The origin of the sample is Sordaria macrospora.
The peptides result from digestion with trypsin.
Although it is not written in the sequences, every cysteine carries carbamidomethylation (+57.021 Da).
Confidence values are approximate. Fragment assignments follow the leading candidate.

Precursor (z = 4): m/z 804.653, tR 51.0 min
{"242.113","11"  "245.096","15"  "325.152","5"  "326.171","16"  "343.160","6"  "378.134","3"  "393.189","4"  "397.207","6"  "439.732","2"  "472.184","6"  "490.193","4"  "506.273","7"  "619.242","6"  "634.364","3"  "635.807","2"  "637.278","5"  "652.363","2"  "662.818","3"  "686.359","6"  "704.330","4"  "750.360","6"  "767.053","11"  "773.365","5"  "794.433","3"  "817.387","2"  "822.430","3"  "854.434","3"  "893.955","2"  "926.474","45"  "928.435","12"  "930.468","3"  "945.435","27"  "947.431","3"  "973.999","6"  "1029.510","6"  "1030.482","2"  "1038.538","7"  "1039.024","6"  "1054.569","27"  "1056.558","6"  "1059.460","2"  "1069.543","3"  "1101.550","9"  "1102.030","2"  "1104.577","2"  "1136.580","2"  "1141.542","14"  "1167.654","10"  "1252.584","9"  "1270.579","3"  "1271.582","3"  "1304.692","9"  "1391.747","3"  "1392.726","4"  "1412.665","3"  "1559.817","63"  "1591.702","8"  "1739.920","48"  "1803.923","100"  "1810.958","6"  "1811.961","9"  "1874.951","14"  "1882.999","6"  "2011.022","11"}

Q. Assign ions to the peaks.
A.
926.474 → y8
1054.569 → y9
1167.654 → y10
1304.692 → y11
1391.747 → y12
1559.817 → y14
1803.923 → y16
1874.951 → y17
242.113 → b2
343.160 → b3
490.193 → b4
619.242 → b5
945.435 → b8
1141.542 → b10
1270.579 → b11
635.807 → b11++
1412.665 → b13
1739.920 → y16-CH4SO
893.955 → y16-NH3++
1810.958 → y17-CH4SO
2011.022 → y19-CH4SO
1029.510 → y19-NH3++
325.152 → b3-H2O
472.184 → b4-H2O
1252.584 → b11-H2O
662.818 → b12-NH3++
947.431 → b18-H2O++
1136.580 → b21-H2O++
245.096 → int. PM[Oxidation]
326.171 → int. PVE
378.134 → int. TM[Oxidation]E
393.189 → int. PASH
397.207 → int. PVEA
506.273 → int. PASHI
634.364 → int. PASHIK
637.278 → int. PM[Oxidation]PASH
1271.582 → b11 isotope
1811.961 → y17-CH4SO isotope

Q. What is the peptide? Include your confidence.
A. [Acetyl]-AQTM[Oxidation]EKPTPVEAAPM[Oxidation]PASHIKPTSFFTAR
Conf.: confident

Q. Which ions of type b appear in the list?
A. b2, b3, b4, b5, b8, b10, b11 and b13.